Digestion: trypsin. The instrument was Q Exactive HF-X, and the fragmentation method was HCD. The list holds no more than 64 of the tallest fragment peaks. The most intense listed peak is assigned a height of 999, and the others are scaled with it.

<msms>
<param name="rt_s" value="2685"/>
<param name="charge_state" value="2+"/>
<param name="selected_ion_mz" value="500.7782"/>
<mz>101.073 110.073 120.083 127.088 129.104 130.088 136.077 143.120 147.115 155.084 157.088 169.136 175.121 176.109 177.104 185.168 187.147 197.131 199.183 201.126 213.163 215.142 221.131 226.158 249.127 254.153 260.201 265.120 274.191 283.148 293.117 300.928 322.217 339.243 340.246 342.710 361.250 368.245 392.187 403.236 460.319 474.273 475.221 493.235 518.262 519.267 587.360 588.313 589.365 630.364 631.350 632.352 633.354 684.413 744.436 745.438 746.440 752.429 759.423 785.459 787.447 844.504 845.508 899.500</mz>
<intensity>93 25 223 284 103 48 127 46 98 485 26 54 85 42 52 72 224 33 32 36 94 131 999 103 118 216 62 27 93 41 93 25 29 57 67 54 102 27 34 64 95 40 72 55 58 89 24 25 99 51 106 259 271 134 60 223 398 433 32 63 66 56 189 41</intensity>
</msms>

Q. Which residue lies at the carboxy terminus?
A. K, lysine.

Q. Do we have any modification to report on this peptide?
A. No modification to report.

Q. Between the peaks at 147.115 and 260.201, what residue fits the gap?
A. Subtraction gives 113.086, which matches the residue mass of leucine or isoleucine (L/I) (113.084).

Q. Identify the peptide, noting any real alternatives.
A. TFYEVTIK (confidence 99%)

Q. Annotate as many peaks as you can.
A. a2+ at 221.131 | y6+ at 752.429 | imm F at 120.083 | imm Y at 136.077 | b2+ at 249.127 | y1-H2O+ at 129.104 | y3+ at 361.250 | y5+ at 589.365 | y1+ at 147.115 | y4+ at 460.319 | y2+ at 260.201 | internal YEVT at 493.235 | y1-NH3+ at 130.088 | y7+ at 899.500 | internal YEV at 392.187

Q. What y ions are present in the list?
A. y1, y2, y3, y4, y5, y6 and y7.